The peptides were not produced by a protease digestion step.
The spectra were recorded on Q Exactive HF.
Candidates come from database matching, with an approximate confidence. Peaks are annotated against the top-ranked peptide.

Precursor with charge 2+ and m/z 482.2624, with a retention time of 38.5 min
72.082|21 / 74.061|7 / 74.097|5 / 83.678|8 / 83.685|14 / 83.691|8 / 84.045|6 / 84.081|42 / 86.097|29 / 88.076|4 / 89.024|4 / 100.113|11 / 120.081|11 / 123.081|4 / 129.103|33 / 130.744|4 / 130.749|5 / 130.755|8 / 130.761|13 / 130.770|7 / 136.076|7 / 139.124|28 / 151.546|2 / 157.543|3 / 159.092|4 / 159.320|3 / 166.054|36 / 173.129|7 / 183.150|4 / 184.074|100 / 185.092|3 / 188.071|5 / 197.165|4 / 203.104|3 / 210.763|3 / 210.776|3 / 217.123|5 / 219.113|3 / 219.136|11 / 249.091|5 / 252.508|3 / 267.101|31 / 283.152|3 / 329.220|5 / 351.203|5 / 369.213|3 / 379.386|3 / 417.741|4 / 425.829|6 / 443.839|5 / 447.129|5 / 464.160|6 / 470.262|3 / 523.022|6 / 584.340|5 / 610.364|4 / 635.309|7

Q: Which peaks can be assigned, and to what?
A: 166.054 (y1 +M(+15.99)), 267.101 (y2 +T), 635.309 (y6), 329.220 (b3 +KSL), 584.340 (b6 +PAS), 203.104 (y2-64), 249.091 (y2-18), 369.213 (internal SLPA), 470.262 (internal PASIT), 74.061 (immonium T), 84.081 (immonium K-17), 86.097 (immonium L/I)

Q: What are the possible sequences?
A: {"KSLPASITM(+15.99)": "98%"}

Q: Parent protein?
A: Histone-lysine N-methyltransferase NSD3 (NSD3, Q9BZ95), residues 477 to 485.